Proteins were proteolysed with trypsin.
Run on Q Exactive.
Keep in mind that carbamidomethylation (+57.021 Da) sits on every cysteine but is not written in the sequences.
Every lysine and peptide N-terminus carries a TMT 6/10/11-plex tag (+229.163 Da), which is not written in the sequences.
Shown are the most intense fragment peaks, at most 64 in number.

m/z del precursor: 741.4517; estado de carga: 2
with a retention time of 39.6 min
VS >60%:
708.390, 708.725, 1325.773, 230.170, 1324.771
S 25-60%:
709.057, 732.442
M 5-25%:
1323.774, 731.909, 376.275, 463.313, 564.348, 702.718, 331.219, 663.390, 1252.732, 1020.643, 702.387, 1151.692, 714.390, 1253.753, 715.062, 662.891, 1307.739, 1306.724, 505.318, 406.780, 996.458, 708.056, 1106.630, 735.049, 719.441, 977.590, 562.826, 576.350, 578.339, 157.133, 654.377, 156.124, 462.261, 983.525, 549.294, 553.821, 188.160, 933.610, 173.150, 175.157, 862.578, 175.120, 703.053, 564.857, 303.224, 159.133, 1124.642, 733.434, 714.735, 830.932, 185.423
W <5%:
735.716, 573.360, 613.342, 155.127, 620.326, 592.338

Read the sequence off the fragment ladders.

The precursor appears at m/z 741.4517 with charge 2+; its neutral mass is 1480.889 Da.

y series read C-terminus first; origin at water plus a proton (19.018):
y1 376.275: +357.257 = K(+229.16)
y2 505.318: +129.043 = E
y3 862.578: +357.260 = K(+229.16)
y4 933.610: +71.032 = A
y5 1020.643: +87.033 = S
y6 1151.692: +131.049 = M
What is left from the last y ion to MH+: 330.20 = T with the terminal +229.16

b-ion series, N-terminus onward, starting at 1.007 (a proton):
b1 331.219: +330.212 = T with the terminal +229.16
b2 462.261: +131.042 = M
b3 549.294: +87.033 = S
b4 620.326: +71.032 = A
b5 977.590: +357.264 = K(+229.16)
b6 1106.630: +129.040 = E
Remainder from the last b ion to MH+ minus water: 357.26 = K(+229.16)

The spectrum is assigned to TMSAKEK, calculated mass 1480.889 Da.

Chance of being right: 99%
Assignments:
230.170	intact tag
303.224	a(1)
331.219	b(1)
376.275	y(1)
462.261	b(2)
505.318	y(2)
549.294	b(3)
553.821	b(6)^2
576.350	y(6)^2
592.338	a(4)
620.326	b(4)
732.442	prec-H2O^2
862.578	y(3)
933.610	y(4)
977.590	b(5)
1020.643	y(5)
1106.630	b(6)
1151.692	y(6)